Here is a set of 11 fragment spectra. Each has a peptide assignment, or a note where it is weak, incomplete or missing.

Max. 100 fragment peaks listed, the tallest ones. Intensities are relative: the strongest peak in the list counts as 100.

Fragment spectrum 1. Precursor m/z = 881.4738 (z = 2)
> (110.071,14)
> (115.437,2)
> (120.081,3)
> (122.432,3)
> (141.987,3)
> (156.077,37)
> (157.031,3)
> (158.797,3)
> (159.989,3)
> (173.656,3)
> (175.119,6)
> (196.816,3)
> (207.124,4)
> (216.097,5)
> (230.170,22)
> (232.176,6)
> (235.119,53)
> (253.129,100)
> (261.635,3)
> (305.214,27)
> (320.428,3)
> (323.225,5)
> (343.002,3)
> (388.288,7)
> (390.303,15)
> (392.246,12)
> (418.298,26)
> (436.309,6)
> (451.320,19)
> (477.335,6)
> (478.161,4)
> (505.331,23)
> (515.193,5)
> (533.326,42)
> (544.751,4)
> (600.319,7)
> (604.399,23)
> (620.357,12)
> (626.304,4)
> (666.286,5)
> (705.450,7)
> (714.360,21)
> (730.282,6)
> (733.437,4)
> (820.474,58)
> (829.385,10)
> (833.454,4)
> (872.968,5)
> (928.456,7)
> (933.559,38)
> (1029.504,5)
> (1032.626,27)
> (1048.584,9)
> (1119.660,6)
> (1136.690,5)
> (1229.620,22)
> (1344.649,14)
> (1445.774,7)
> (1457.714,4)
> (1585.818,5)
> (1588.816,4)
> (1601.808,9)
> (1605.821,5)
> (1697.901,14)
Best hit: [+304.2071]-IN[+0.9840]SITVDNC[+45.9877]K[+304.2071] (confidence 90%)
Organism: Mus musculus
Assignments:
  305.214 intact tag
  390.303 a1+
  418.298 b1+
  451.320 y1+
  505.331 a2+
  533.326 b2+
  600.319 y2+
  620.357 b3+
  705.450 a4+
  714.360 y3+
  733.437 b4+
  829.385 y4+
  928.456 y5+
  933.559 b6+
  1029.504 y6+
  1048.584 b7+
  1229.620 y8+
  1344.649 y9+

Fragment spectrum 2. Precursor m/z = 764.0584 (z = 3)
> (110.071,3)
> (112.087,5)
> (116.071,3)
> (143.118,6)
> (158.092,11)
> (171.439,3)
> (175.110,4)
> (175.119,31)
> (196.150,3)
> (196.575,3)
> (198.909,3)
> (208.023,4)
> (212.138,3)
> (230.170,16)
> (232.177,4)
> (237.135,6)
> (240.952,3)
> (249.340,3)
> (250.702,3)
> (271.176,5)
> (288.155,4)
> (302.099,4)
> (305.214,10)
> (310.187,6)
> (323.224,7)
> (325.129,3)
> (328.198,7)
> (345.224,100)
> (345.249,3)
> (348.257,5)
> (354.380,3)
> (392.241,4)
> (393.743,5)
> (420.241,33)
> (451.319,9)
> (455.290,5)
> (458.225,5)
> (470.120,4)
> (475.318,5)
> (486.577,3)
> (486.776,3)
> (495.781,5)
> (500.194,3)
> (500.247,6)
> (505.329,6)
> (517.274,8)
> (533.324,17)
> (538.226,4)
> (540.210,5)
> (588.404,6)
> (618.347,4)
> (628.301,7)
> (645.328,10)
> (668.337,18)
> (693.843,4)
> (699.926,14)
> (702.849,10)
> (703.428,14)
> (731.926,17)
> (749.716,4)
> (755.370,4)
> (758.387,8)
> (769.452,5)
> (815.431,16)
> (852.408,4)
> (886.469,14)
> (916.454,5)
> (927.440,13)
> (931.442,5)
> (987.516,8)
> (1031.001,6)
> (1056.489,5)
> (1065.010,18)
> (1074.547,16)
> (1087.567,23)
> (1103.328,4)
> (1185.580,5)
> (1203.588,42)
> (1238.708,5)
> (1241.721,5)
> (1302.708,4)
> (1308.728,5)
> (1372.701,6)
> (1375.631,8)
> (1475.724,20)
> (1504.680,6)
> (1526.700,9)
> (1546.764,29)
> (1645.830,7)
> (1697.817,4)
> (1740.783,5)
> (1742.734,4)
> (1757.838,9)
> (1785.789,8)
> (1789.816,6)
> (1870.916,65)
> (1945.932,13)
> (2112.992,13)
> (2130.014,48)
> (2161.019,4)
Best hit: [TMTpro]-DLPREGDESTAAVQGN[Deamidated]GLR (confidence 98%)
Molecular formula: C88[13C]7H157N27[15N]2O36; Matched intensity: 59%; Backbone bonds with an ion: 15 of 18; Organism: Mus musculus
Assignments:
  112.087 Imm-R-NH3
  158.092 y1-NH3+
  175.119 y1+
  271.176 y2-NH3+
  302.099 internal EGD
  305.214 intact tag
  328.198 y3-NH3+
  345.224 y3+
  392.241 a1+
  393.743 b4++
  420.241 b1+
  486.776 b6++
  500.247 y5-NH3+
  505.329 a2+
  517.274 y5+
  533.324 b2+
  628.301 y6-NH3+
  645.328 y6+
  693.843 b10-H2O++
  702.849 b10++
  758.387 precursor-NH3+++
  769.452 b4-NH3+
  815.431 y8+
  886.469 y9+
  927.440 y18-NH3++
  987.516 y10+
  1074.547 y11+
  1087.567 b7+
  1185.580 y12-H2O+
  1203.588 y12+
  1375.631 y14+
  1475.724 b11+
  1504.680 y15+
  1546.764 b12+
  1645.830 b13+
  1757.838 y17+
  1870.916 y18+
  1945.932 b16+

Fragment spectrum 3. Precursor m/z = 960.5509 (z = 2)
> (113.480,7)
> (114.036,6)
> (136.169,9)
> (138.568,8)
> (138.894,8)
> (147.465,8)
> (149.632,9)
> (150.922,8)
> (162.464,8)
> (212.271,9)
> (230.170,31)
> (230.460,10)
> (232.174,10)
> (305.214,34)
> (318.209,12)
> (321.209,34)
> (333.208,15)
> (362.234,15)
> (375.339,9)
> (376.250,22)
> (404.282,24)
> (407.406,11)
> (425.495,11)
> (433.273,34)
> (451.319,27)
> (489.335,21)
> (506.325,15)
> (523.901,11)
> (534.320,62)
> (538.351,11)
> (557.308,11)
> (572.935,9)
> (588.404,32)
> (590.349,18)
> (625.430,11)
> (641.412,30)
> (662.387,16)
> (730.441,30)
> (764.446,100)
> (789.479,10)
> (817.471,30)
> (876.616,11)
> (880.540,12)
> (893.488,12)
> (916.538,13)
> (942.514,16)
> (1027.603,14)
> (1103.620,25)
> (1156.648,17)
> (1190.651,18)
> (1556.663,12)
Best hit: [TMTpro]-GATPVSPIEPESK[TMTpro] (confidence 99%)
Molecular formula: C73[13C]14H144N16[15N]4O27; Matched intensity: 48%; Backbone bonds with an ion: 9 of 12; Organism: Mus musculus
Assignments:
  305.214 intact tag
  362.234 b1+
  433.273 b2+
  451.319 y1+
  506.325 a3+
  534.320 b3+
  538.351 y2+
  730.441 b5+
  764.446 y4+
  789.479 a6+
  817.471 b6+
  893.488 y5+
  1027.603 b8+
  1103.620 y7+
  1156.648 b9+
  1190.651 y8+

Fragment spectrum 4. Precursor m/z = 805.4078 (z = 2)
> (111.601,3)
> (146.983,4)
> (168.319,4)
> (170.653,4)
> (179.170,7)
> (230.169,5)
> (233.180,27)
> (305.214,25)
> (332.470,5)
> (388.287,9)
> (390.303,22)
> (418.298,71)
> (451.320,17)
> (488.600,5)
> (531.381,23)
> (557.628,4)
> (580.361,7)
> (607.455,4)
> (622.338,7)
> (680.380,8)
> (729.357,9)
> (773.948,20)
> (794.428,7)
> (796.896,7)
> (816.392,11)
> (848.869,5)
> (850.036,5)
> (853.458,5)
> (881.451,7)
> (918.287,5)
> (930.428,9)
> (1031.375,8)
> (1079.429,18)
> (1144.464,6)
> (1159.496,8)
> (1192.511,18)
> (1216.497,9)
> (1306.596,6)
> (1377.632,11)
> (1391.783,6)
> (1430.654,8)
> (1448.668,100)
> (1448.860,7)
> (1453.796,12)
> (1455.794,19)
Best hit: [+304.2071]-LIC[+45.9877]NSC[+45.9877]EK[+304.2071] (confidence 90%)
Organism: Mus musculus
Assignments:
  305.214 intact tag
  390.303 a1+
  418.298 b1+
  451.320 y1+
  531.381 b2+
  580.361 y2+
  680.380 b3+
  729.357 y3+
  794.428 b4+
  796.896 precursor-NH3++
  816.392 y4+
  853.458 a5+
  881.451 b5+
  930.428 y5+
  1079.429 y6+
  1159.496 b7+
  1192.511 y7+

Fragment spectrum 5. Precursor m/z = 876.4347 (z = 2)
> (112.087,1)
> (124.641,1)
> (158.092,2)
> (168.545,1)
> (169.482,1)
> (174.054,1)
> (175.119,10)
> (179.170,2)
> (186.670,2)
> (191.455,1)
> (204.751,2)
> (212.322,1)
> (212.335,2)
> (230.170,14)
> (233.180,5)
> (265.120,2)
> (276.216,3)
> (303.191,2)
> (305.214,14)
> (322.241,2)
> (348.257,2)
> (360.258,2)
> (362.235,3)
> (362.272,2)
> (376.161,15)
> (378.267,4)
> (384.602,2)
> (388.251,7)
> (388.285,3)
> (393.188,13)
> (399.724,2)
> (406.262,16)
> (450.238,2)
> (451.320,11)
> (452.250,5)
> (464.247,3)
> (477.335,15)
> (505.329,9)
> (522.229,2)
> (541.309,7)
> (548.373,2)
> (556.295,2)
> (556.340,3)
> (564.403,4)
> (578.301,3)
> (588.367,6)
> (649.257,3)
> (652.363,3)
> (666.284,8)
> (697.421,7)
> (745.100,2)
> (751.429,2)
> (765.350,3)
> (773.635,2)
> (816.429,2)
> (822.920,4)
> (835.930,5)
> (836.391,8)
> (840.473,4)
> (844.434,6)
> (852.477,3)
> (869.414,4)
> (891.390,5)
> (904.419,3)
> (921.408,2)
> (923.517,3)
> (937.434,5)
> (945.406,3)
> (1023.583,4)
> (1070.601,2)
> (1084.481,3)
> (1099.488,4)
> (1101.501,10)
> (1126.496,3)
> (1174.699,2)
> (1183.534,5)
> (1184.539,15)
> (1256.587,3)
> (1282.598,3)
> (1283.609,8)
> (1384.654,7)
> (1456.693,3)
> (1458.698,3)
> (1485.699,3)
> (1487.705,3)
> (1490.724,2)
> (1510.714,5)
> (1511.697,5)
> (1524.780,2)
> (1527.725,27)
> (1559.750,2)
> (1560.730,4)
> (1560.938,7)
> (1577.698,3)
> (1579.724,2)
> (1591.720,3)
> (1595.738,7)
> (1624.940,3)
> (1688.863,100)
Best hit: [TMTpro]-TVM[Oxidation]YTAVGSEW[Dioxidation]R (confidence 90%)
Molecular formula: C70[13C]7H119N17[15N]2O25S; Matched intensity: 29%; Backbone bonds with an ion: 10 of 11; Organism: Mus musculus
Assignments:
  112.087 Imm-R-NH3
  158.092 y1-NH3+
  175.119 y1+
  305.214 intact tag
  376.161 y2-NH3+
  378.267 a1+
  393.188 y2+
  406.262 b1+
  477.335 a2+
  505.329 b2+
  522.229 y3+
  588.367 b3-CH4SO+
  649.257 y5-NH3+
  652.363 b3+
  666.284 y5+
  751.429 b4-CH4SO+
  765.350 y6+
  836.391 y7+
  844.434 precursor-CH4SO++
  852.477 b5-CH4SO+
  923.517 b6-CH4SO+
  937.434 y8+
  1183.534 y10-CH4SO+
  1282.598 y11-CH4SO+

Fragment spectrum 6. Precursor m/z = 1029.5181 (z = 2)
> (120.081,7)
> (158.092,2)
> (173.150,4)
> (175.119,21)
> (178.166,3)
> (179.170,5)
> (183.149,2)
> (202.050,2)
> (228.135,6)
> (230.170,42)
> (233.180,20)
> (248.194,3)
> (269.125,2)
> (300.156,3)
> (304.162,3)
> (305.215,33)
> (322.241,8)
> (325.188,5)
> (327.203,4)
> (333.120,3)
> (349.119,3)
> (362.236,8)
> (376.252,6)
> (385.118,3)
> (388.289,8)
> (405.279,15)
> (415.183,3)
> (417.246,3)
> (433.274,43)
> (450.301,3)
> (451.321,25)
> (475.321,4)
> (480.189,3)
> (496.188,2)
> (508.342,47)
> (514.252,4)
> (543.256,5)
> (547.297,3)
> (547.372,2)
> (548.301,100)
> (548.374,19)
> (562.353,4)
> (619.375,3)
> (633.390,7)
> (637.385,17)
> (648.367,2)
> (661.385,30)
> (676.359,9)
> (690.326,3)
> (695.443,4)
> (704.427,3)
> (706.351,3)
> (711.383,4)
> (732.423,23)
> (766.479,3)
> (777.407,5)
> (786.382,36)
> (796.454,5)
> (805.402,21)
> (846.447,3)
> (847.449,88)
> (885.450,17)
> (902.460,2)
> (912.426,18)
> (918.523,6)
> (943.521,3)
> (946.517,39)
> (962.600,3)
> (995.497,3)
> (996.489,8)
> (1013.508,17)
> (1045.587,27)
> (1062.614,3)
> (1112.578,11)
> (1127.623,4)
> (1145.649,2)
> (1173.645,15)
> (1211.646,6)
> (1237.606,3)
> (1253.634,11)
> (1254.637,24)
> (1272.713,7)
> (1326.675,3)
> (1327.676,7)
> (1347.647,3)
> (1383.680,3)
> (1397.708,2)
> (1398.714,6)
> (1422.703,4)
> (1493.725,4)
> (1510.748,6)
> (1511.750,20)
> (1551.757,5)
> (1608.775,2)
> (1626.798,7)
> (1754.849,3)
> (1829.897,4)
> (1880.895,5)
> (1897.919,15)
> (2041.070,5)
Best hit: [TMTpro]-GADQEPLNW[Dioxidation]FFIER (confidence 90%)
Molecular formula: C88[13C]7H137N21[15N]2O28; Matched intensity: 30%; Backbone bonds with an ion: 10 of 13; Organism: Mus musculus
Assignments:
  120.081 Imm-F
  158.092 y1-NH3+
  175.119 y1+
  304.162 y2+
  305.215 intact tag
  325.188 internal PLN
  362.236 b1+
  405.279 a2+
  417.246 y3+
  433.274 b2+
  480.189 internal NW[Dioxidation]F
  543.256 internal PLNW[Dioxidation]
  548.301 b3+
  648.367 a4+
  676.359 b4+
  690.326 internal PLNW[Dioxidation]F
  711.383 y5+
  777.407 a5+
  805.402 b5+
  902.460 b6+
  912.426 y6-NH3+
  1253.634 y9+
  1347.647 b9+
  1510.748 y11+

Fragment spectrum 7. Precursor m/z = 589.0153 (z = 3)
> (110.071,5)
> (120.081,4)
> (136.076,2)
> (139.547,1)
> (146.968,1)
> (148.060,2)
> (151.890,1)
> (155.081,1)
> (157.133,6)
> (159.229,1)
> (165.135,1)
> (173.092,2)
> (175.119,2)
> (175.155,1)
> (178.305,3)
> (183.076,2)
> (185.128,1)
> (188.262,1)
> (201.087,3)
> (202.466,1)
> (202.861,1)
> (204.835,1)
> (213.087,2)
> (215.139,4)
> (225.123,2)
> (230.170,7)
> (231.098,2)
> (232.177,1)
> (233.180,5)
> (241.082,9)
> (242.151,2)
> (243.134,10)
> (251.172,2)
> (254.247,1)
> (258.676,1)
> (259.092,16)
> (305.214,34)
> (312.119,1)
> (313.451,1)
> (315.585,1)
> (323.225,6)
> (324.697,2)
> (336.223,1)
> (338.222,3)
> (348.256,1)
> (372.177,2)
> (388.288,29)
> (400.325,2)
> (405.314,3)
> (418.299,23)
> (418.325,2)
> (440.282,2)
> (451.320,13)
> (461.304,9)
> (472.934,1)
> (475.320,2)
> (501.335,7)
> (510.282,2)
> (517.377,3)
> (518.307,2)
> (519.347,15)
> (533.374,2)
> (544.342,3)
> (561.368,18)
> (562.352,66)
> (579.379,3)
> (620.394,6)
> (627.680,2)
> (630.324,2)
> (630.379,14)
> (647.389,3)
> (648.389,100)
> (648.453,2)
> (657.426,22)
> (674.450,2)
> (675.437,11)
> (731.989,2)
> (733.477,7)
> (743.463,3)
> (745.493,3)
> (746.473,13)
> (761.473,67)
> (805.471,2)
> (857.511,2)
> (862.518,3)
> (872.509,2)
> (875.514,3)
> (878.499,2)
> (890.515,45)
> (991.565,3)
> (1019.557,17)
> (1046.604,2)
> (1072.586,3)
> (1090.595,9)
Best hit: [TMTpro]-LTELEEALQ[Ammonia-loss]K[TMTpro] (confidence 70%); or anything else (confidence 30%)
Assignments:
  157.133 internal AL-CO
  173.092 internal EA-CO
  183.076 internal EA-H2O
  185.128 internal AL
  201.087 internal EA
  213.087 internal TE-H2O
  215.139 internal EL-CO
  225.123 internal LQ[Ammonia-loss]
  231.098 internal TE
  241.082 internal EE-H2O
  243.134 internal EL
  259.092 internal EE
  305.214 intact tag
  338.222 y3++
  372.177 internal ELE
  418.299 b1+
  451.320 y1+
  501.335 b2-H2O+
  519.347 b2+
  544.342 y2-H2O+
  562.352 y2+
  620.394 a3+
  630.379 b3-H2O+
  648.389 b3+
  657.426 y3-H2O+
  675.437 y3+
  733.477 a4+
  743.463 b4-H2O+
  746.473 y4+
  761.473 b4+
  857.511 y5-H2O+
  862.518 a5+
  872.509 b5-H2O+
  875.514 y5+
  890.515 b5+
  991.565 a6+
  1019.557 b6+
  1072.586 b7-H2O+
  1090.595 b7+

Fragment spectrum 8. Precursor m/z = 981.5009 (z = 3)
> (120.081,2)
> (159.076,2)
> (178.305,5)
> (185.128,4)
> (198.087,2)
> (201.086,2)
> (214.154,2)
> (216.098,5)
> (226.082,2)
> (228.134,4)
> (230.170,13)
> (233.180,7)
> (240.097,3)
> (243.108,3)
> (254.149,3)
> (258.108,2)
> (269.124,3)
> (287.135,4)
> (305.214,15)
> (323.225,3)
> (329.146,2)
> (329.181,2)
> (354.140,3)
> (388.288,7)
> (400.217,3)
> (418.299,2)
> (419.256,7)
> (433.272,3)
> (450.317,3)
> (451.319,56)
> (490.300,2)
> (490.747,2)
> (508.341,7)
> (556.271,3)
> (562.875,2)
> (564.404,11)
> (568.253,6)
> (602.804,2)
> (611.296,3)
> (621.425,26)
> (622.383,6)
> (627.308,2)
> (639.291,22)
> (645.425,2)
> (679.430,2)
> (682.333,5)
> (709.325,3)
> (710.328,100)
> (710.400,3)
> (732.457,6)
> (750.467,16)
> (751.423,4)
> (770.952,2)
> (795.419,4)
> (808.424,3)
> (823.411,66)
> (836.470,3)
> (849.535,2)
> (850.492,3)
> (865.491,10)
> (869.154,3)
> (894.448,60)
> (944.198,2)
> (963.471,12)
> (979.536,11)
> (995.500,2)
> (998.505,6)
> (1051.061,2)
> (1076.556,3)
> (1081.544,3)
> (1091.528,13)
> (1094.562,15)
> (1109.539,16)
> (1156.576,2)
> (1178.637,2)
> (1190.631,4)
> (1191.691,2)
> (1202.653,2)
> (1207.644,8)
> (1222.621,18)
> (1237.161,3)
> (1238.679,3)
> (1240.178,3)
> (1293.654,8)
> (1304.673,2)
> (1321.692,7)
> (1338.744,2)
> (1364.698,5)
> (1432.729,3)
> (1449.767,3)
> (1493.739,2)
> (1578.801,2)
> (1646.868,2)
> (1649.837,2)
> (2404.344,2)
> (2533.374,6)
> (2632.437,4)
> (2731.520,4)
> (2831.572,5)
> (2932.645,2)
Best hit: [+304.2071]-NC[+45.9877]AALASQIAAEQNLDNDEGLK[+304.2071] (confidence 90%)
Organism: Mus musculus
Assignments:
  159.076 internal AS
  185.128 internal AL
  198.087 internal SQ-H2O
  201.086 internal AE
  216.098 internal SQ
  228.134 internal NL
  240.097 internal EQ-H2O
  243.108 internal QN
  258.108 internal EQ
  269.124 internal ASQ-H2O
  287.135 internal ASQ
  305.214 intact tag
  329.146 internal AEQ
  329.181 internal SQI
  400.217 internal LASQ
  419.256 b1+
  451.319 y1+
  564.404 y2+
  568.253 b2+
  611.296 a3+
  621.425 y3+
  639.291 b3+
  682.333 a4+
  710.328 b4+
  732.457 y4-H2O+
  750.467 y4+
  795.419 a5+
  823.411 b5+
  865.491 y5+
  894.448 b6+
  963.471 b7-H2O+
  979.536 y6+
  1076.556 y7-H2O+
  1081.544 a8+
  1091.528 b8-H2O+
  1094.562 y7+
  1109.539 b8+
  1190.631 y8-NH3+
  1207.644 y8+
  1222.621 b9+
  1293.654 b10+
  1304.673 y9-NH3+
  1321.692 y9+
  1364.698 b11+
  1432.729 y10-NH3+
  1493.739 b12+
  1578.801 y11+
  1649.837 y12+

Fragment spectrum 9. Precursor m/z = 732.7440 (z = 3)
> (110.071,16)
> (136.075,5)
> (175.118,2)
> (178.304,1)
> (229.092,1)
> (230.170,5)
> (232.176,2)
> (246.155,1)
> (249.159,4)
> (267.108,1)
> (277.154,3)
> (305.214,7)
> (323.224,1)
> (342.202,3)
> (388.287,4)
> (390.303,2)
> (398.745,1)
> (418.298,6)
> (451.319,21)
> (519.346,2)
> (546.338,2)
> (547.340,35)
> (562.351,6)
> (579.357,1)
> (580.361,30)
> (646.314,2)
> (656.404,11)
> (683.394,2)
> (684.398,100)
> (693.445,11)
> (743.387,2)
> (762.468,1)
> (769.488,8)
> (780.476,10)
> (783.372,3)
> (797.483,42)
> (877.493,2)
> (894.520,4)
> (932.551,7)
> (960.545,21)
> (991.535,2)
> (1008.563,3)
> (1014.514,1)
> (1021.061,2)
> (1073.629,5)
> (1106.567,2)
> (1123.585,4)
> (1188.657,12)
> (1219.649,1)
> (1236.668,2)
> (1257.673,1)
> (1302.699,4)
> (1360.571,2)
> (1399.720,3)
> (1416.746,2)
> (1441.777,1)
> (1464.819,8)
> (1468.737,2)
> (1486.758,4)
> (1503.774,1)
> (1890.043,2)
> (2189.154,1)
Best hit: [TMTpro]-LEHLYLN[Deamidated]NNSIEK[TMTpro] (confidence 99%)
Molecular formula: C86[13C]14H160N20[15N]4O30; Matched intensity: 88%; Backbone bonds with an ion: 12 of 12; Organism: Mus musculus
Assignments:
  110.071 Imm-H
  136.075 Imm-Y
  229.092 internal NN
  249.159 internal LY-CO
  267.108 internal EH
  277.154 internal LY
  305.214 intact tag
  390.303 a1+
  418.298 b1+
  451.319 y1+
  519.346 a2+
  547.340 b2+
  562.351 y2-H2O+
  580.361 y2+
  656.404 a3+
  684.398 b3+
  693.445 y3+
  743.387 b10-H2O++
  762.468 y4-H2O+
  769.488 a4+
  780.476 y4+
  797.483 b4+
  877.493 y5-NH3+
  894.520 y5+
  932.551 a5+
  960.545 b5+
  991.535 y6-NH3+
  1008.563 y6+
  1073.629 b6+
  1106.567 y7-NH3+
  1123.585 y7+
  1188.657 b7+
  1219.649 y8-NH3+
  1236.668 y8+
  1302.699 b8+
  1416.746 b9+
  1486.758 b10-NH3+
  1503.774 b10+

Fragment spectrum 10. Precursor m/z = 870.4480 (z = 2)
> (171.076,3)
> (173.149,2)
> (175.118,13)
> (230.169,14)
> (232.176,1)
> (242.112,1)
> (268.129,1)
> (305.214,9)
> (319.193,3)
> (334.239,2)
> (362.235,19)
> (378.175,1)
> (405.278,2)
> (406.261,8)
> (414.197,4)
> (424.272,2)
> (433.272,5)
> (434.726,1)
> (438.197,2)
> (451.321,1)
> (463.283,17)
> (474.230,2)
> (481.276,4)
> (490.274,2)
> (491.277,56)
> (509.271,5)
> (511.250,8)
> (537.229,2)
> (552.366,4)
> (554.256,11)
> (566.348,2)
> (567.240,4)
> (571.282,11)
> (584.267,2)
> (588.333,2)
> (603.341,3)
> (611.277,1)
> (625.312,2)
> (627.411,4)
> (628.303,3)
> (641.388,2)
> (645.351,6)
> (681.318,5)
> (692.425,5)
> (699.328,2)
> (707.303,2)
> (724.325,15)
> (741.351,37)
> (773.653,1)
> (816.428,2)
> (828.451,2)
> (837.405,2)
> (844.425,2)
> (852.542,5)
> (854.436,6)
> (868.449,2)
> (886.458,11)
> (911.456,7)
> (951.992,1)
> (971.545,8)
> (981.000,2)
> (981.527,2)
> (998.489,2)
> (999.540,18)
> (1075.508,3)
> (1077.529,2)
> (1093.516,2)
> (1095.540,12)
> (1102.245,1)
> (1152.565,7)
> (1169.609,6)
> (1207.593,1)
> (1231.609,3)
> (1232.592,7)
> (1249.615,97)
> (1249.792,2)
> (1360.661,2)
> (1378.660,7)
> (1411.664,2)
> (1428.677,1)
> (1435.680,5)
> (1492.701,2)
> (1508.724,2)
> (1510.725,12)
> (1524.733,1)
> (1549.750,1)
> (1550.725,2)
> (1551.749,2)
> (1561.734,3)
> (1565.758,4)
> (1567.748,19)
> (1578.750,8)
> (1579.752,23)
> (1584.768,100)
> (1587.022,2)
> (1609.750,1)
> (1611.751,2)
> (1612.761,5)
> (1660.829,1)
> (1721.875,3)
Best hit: [TMTpro]-GEPGPSGLP[Oxidation]GPP[Oxidation]GER (confidence 75%); or anything else (confidence 25%)
Assignments:
  171.076 internal P[Oxidation]G
  175.118 y1+
  242.112 internal GPS
  268.129 internal P[Oxidation]GP
  305.214 intact tag
  334.239 a1+
  362.235 b1+
  438.197 internal P[Oxidation]GPP[Oxidation]G
  463.283 a2+
  474.230 y4+
  491.277 b2+
  509.271 internal PGPSGL
  554.256 y5-NH3+
  567.240 internal P[Oxidation]GPP[Oxidation]GE
  571.282 y5+
  588.333 b3+
  611.277 y6-NH3+
  625.312 y13++
  628.303 y6+
  645.351 b4+
  681.318 y14-NH3++
  724.325 y7-NH3+
  741.351 y7+
  837.405 y8-NH3+
  854.436 y8+
  868.449 b7-H2O+
  886.458 b7+
  911.456 y9+
  971.545 a8+
  981.527 b8-H2O+
  998.489 y10+
  999.540 b8+
  1077.529 y11-H2O+
  1095.540 y11+
  1152.565 y12+
  1169.609 b10+
  1231.609 y13-H2O+
  1232.592 y13-NH3+
  1249.615 y13+
  1378.660 y14+

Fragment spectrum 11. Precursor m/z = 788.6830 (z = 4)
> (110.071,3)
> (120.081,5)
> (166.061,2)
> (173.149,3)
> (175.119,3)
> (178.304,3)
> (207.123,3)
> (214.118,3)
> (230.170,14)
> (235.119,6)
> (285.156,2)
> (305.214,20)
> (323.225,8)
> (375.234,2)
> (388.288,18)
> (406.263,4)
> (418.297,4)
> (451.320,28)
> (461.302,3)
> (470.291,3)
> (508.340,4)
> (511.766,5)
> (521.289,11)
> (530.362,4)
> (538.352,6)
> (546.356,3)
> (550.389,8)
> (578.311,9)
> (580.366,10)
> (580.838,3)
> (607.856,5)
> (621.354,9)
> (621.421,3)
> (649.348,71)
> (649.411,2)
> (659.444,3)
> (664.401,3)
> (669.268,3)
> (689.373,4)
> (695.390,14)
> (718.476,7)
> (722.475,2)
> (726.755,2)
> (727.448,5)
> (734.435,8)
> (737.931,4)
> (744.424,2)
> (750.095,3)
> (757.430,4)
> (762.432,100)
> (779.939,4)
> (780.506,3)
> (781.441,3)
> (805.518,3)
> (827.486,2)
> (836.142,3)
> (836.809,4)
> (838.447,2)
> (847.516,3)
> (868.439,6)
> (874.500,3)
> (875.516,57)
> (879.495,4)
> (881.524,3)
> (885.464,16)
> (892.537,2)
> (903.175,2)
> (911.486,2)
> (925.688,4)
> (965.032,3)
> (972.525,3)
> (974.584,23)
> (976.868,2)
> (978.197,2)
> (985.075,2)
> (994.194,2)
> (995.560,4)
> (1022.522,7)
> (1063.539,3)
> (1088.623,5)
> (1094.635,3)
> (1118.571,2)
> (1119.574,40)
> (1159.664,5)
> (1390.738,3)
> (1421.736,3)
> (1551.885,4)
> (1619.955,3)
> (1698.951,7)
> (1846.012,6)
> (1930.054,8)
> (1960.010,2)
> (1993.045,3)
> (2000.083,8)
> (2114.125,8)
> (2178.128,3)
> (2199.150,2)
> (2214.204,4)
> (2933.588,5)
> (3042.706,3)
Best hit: [TMTpro]-TDGALLVNAM[Oxidation]FFK[TMTpro]PHW[Trp->Kynurenin]DEK[TMTpro] (confidence 90%)
Molecular formula: C126[13C]21H226N28[15N]6O39S; Matched intensity: 69%; Backbone bonds with an ion: 18 of 18; Organism: Mus musculus
Assignments:
  110.071 Imm-H
  120.081 Imm-F
  207.123 internal PH-CO
  214.118 internal VN
  235.119 internal PH
  285.156 internal VNA
  305.214 intact tag
  406.263 b1+
  451.320 y1+
  511.766 y5++
  521.289 b2+
  530.362 internal K[TMTpro]P
  578.311 b3+
  580.366 y2+
  621.354 a4+
  649.348 b4+
  669.268 internal PHW[Trp->Kynurenin]DE
  695.390 y3+
  727.448 internal FFK[TMTpro]
  734.435 a5+
  744.424 b5-H2O+
  762.432 b5+
  847.516 a6+
  868.439 y4-NH3+
  875.516 b6+
  885.464 y4+
  974.584 b7+
  1022.522 y5+
  1088.623 b8+
  1119.574 y6+
  1159.664 b9+
  1551.885 y7+
  1698.951 y8+
  1846.012 y9+
  1993.045 y10+
  2000.083 y11-CH4SO+
  2114.125 y12-CH4SO+
  2178.128 y12+

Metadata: Species sampled: Mus musculus. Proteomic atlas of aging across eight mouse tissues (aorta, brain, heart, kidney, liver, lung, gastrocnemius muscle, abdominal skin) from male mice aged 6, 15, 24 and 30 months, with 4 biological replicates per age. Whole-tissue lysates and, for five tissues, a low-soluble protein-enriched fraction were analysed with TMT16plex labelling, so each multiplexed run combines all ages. Cleavage enzyme: trypsin. Instrument for these spectra: Orbitrap Fusion Lumos.